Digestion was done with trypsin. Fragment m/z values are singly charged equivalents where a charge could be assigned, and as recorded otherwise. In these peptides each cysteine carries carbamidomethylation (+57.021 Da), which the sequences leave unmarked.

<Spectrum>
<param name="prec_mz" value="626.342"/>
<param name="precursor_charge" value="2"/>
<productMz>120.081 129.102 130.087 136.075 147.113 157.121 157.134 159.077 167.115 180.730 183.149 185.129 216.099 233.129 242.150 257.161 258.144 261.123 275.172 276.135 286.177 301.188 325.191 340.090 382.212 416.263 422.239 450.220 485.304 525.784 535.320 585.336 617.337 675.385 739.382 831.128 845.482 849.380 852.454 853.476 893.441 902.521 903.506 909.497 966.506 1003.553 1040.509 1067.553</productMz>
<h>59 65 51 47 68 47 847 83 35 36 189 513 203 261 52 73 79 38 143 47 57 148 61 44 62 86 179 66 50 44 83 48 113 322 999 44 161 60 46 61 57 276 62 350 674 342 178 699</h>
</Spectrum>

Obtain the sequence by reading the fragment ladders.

Precursor neutral mass is 1250.669 Da (m/z 626.342, charge state 2+).

The y-ion series, read from the C-terminus, with a start of 19.018 (water plus a proton):
y1 147.113: +128.095 = K
y2 275.172: +128.059 = Q
y3 422.239: +147.067 = F
y4 535.320: +113.081 = L/I
y6 739.382: +204.062 = possibly G + M(+15.99) (order not shown)
y7 852.454: +113.072 = L/I
y 966.506: +114.052 = perhaps N, or G + G
y 1067.553: +101.047 = T
Going from the last y ion to the whole peptide (MH+): 184.12 = possibly A + L/I (order not shown)

b series from the N-terminal end, starting value H+ (1.007):
b2 185.129: +184.122 = possibly A + L/I (order not shown)
b3 286.177: +101.048 = T

Combined: [184.122 Da]T[114.052 Da]L[204.062 Da]LFQK. These steps give only the mass of each gap. Mass does not tell L from I, so L stands for either.

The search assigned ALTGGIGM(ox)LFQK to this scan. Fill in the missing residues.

184.122 = AL (calculated 184.121)
114.052 = GG (calculated 114.043)
204.062 = GM(ox) (calculated 204.057)
Whole peptide: calculated 1250.669 Da, measured 1250.669.

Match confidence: near certain
Peak labels:
mz,ion
120.081,immonium F
129.102,y1-H2O
130.087,y1-NH3
147.113,y1
157.134,a2
159.077,TG internal
167.115,b2-H2O
185.129,b2
216.099,TGG internal
257.161,y2-H2O
258.144,y2-NH3
275.172,y2
276.135,FQ internal
286.177,b3
325.191,b4-H2O
382.212,b5-H2O
422.239,y3
535.320,y4
617.337,precursor-H2O++
675.385,y6-CH4SO
739.382,y6
845.482,y8-CH4SO
852.454,y7
909.497,y8
966.506,y9
1003.553,y10-CH4SO
1067.553,y10